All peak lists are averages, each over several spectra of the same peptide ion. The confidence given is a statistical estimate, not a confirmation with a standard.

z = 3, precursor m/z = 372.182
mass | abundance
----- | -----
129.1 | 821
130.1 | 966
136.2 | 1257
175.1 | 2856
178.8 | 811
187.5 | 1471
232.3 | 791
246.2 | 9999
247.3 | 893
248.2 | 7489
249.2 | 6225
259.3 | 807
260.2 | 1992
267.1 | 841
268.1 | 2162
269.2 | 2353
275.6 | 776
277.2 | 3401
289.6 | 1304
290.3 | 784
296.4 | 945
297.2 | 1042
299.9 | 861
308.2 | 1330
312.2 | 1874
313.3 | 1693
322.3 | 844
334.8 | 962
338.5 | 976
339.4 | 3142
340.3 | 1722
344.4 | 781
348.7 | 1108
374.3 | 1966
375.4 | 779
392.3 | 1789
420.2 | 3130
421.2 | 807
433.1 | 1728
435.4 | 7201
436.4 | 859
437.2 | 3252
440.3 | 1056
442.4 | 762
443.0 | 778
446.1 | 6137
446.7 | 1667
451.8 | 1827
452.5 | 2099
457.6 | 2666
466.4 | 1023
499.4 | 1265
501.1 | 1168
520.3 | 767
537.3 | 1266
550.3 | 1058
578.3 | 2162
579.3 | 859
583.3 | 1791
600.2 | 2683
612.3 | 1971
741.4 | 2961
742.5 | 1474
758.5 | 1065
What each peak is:
  246.2 y_2
  435.4 b_6(2+)
  277.2 b_2
  741.4 b_5
  175.1 y_1
  269.2 y_4(2+)
  578.3 b_4
  374.3 y_3
  392.3 b_3
  742.5 b_5 M+1
  289.6 b_4(2+)
  537.3 y_4
  136.2 imm Y
  579.3 b_4 M+1
  520.3 y_4-NH3
Likeliest peptide: IYDWYQAR
Match confidence: confident, 99%
Other contenders: none
Modified residues: none; Formula: C53H71N13O14; Cleavages seen: 6 of 7; Organism: Escherichia coli

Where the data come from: Source species: Escherichia coli. The experiment used CID for fragmentation. Fragment m/z values are accurate only to about 0.5.